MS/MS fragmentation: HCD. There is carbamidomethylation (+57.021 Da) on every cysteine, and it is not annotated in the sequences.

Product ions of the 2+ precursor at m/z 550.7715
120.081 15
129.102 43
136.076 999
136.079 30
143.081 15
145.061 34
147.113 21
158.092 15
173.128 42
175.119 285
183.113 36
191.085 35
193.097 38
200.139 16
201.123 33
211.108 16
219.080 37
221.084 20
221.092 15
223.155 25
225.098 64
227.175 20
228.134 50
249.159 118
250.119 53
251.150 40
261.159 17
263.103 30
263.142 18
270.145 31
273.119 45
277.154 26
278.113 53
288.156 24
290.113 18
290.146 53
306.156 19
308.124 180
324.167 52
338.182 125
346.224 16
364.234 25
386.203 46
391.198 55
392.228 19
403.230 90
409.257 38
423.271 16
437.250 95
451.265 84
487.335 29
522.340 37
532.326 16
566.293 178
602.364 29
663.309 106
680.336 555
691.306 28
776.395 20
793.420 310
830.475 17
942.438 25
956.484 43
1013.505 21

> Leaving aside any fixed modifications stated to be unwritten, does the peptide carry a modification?
Nope.

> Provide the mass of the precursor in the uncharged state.
1099.528 Da; that is (m/z − 1.00728) times 2.

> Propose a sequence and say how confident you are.
  SGYINYLDR (confidence 0.99)

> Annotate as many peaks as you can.
immonium Y at 136.076, b2 at 145.061, y1-NH3 at 158.092, y1 at 175.119, internal-GY-CO at 193.097, internal-IN-CO at 200.139, internal-GY at 221.092, internal-IN at 228.134, internal-YI-CO at 249.159, internal-NY-CO at 250.119, y2-NH3 at 273.119, internal-YI at 277.154, internal-NY at 278.113, b3-H2O at 290.113, y2 at 290.146, b3 at 308.124, y3-NH3 at 386.203, internal-YIN at 391.198, y3 at 403.230, y4 at 566.293, y5-NH3 at 663.309, y5 at 680.336, y6-NH3 at 776.395, y6 at 793.420, y7 at 956.484, y8 at 1013.505

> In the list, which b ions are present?
b2 and b3.

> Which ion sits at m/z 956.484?
m/z 956.484: y7, the last 7 residues (YINYLDR), charge 1+.